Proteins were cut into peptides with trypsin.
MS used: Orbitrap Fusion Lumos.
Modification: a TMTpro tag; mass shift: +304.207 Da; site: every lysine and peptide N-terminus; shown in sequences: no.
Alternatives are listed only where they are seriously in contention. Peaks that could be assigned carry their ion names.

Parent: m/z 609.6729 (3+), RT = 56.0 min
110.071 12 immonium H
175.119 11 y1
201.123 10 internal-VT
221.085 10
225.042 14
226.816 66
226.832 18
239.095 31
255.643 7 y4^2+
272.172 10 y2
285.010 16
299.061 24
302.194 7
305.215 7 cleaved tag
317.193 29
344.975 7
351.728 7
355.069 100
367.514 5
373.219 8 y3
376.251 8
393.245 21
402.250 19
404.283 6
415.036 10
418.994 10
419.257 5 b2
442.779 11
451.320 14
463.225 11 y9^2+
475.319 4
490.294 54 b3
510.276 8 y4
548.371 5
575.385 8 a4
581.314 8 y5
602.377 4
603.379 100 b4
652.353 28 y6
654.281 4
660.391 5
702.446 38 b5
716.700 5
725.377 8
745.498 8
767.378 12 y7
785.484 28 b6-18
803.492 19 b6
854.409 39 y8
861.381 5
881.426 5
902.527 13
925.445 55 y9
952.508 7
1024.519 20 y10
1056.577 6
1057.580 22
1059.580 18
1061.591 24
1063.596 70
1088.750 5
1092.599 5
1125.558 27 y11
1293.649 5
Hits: {"GGAIVTVASDAAHTPR": "99%"}
PTMs: only the fixed ones; Molecular formula: C72[13C]7H132N22[15N]2O25; Calculated mass: 1825.9971 Da; Matched intensity: 44%; Bond coverage: 14 of 15; Order taken from the database: G1-G2